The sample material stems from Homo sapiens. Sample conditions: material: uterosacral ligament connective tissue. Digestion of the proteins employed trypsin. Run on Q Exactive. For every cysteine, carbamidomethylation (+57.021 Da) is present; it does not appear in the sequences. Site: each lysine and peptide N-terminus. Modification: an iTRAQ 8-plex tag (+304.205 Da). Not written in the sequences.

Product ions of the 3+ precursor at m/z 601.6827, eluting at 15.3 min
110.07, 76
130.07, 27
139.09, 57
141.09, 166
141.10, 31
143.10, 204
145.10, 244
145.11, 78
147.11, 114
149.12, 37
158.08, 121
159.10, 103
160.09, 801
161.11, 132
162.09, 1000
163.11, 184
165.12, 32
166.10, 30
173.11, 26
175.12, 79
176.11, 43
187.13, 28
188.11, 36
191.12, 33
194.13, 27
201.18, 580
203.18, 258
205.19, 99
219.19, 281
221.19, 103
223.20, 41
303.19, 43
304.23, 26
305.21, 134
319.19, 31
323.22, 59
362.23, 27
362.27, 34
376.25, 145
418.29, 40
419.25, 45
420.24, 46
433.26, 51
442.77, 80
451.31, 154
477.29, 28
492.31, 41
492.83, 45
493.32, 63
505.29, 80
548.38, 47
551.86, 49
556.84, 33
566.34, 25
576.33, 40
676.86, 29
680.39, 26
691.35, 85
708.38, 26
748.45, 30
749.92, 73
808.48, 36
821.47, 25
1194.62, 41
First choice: AEADKNDK
Conf.: 90%
Chemical formula: C56[13C]21H131N20[15N]3O25 | Error: -2.2 ppm | Explained intensity: 11% | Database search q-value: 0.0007 | Neutral mass: 1802.026 Da | Order not fixed by the main ion series: none
Fragment matches:
| m/z | ion |
|---|---|
| 305.21 | intact tag |
| 376.25 | b1 |
| 451.31 | y1 |
| 477.29 | a2 |
| 505.29 | b2 |
| 556.84 | y4++ |
| 566.34 | y2 |
| 576.33 | b3 |
| 676.86 | b7++ |
| 680.39 | y3 |
| 691.35 | b4 |